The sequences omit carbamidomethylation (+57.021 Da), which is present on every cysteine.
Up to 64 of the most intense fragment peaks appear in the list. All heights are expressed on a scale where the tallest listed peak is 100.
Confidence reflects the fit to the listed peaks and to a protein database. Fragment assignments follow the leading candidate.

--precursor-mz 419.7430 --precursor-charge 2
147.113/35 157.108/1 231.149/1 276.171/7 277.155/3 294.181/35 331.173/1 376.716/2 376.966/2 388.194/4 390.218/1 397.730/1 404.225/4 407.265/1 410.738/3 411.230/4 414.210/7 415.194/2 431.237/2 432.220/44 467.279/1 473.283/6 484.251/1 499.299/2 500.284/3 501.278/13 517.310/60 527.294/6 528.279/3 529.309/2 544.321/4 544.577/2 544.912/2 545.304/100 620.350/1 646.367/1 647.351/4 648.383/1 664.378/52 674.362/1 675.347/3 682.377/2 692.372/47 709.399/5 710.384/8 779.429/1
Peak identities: {"147.113": "y1 +K", "294.181": "y2 +F", "407.265": "y3 +I", "682.377": "y6 +SST", "331.173": "b3 +RSS", "432.220": "b4 +T", "545.304": "b5 +I", "692.372": "b6 +F", "276.171": "y2-18", "277.155": "y2-17", "414.210": "b4-18", "415.194": "b4-17", "527.294": "b5-18", "528.279": "b5-17", "674.362": "b6-18", "675.347": "b6-17", "404.225": "a4", "517.310": "a5", "664.378": "a6", "410.738": "p-18^2", "411.230": "p-17^2"}
Call: RSSTIFK (confidence 99%)
Modifications: none
Molecular formula: C37H63N11O11
Calculated monoisotopic mass: 837.4709 Da
Explained intensity: 86%
Bonds covered: 5 of 6
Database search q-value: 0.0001
Protein: Nuclear factor of activated T-cells 5 (NFAT5, O94916)
Observed mass: 837.471 Da

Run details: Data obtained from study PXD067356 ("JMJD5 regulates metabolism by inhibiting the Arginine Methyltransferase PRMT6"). Species listed for the study: Homo sapiens and Mus musculus. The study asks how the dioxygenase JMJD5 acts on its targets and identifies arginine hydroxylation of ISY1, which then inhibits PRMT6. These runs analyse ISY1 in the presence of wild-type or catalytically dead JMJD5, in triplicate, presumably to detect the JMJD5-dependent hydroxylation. Recorded for this sample: genotype: JMJD5 wild type. Digestion enzyme: trypsin. Acquired on Orbitrap Fusion Lumos with HCD.